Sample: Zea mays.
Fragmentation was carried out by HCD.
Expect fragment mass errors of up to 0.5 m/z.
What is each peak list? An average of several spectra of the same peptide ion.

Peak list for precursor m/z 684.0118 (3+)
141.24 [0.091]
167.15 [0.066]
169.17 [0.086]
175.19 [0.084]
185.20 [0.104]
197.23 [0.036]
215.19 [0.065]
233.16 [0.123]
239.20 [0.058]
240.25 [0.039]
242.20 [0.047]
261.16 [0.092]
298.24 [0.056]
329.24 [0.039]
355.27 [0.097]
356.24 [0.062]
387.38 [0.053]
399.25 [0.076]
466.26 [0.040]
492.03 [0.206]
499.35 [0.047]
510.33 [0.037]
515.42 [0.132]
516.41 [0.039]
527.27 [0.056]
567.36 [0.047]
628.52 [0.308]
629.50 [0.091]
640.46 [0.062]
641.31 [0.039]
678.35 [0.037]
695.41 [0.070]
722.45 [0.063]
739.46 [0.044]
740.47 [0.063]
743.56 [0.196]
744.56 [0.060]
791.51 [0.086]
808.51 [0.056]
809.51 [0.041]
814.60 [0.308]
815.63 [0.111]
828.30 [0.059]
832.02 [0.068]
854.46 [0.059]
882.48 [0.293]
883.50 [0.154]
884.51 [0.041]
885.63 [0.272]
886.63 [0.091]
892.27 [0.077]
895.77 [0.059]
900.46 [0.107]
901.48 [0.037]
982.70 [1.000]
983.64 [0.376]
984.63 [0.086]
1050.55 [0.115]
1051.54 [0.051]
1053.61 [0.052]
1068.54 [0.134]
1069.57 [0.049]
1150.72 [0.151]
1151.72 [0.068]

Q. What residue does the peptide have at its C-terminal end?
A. It is arginine (R).

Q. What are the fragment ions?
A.
y(1)	175.19
y(3)	387.38
y(4)	515.42
y(5)	628.52
y(6)	743.56
y(7)	814.60
y(8)	885.63
y(9)	982.70
y(9)^2	492.03
y(10)	1053.61
y(11)	1150.72
y(16)^2	895.77
b(2)	261.16
b(6)	740.47
b(7)	900.46
b(8)^2	499.35
b(9)	1068.54
b(6)-18	722.45
b(9)-18	1050.55
a(2)	233.16
y(4) iso1	516.41
y(5) iso1	629.50
y(6) iso1	744.56
y(7) iso1	815.63
y(8) iso1	886.63
b(7) iso1	901.48
y(9) iso1	983.64
b(9) iso1	1069.57
y(11) iso1	1151.72

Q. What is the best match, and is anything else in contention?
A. EMIQTHC(cam)PAPAADIQVLR
Chance of being right: 99%

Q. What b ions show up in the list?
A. b2, b6, b7, b8 and b9.

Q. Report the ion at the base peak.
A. Peak m/z 982.70 -> y(9): the last 9 residues (PAADIQVLR), charge 1+.